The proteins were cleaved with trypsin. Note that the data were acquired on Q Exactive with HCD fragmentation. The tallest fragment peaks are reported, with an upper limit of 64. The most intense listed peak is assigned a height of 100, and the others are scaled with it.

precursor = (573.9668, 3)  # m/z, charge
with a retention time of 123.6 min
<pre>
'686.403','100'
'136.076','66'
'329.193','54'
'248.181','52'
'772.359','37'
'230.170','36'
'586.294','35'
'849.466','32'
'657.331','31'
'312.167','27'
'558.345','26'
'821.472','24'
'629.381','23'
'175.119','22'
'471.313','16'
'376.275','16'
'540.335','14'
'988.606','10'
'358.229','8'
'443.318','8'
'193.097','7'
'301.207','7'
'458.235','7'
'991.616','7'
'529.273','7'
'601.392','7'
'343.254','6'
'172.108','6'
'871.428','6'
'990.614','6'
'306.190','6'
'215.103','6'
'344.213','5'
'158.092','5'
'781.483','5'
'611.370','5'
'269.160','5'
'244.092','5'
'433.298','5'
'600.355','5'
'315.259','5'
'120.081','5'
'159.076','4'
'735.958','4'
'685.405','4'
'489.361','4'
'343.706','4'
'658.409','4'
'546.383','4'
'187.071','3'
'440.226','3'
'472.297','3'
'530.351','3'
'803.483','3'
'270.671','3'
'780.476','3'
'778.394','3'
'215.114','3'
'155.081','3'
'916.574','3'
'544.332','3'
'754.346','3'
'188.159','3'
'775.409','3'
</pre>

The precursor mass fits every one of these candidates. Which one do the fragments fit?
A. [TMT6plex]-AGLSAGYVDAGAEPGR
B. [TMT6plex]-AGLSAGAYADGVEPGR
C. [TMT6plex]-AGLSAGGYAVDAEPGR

Option: A; peptide: [TMT6plex]-AGLSAGYVDAGAEPGR.

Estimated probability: 99%
Matched peaks: immonium Y at 136.076; int PG at 155.081; y1-NH3 at 158.092; int SA at 159.076; y1 at 175.119; int DA at 187.071; int VD at 215.103; y2-NH3 at 215.114; cleaved tag at 230.170; int DAG at 244.092; b1 at 301.207; y3-NH3 at 312.167; y3 at 329.193; b2 at 358.229; y4-H2O at 440.226; a3 at 443.318; y4 at 458.235; b3 at 471.313; y5 at 529.273; a4 at 530.351; b4-H2O at 540.335; b4 at 558.345; y6 at 586.294; b5-H2O at 611.370; b5 at 629.381; y7 at 657.331; a6 at 658.409; b6 at 686.403; y8-H2O at 754.346; y8 at 772.359; a7 at 821.472; b7 at 849.466; y9 at 871.428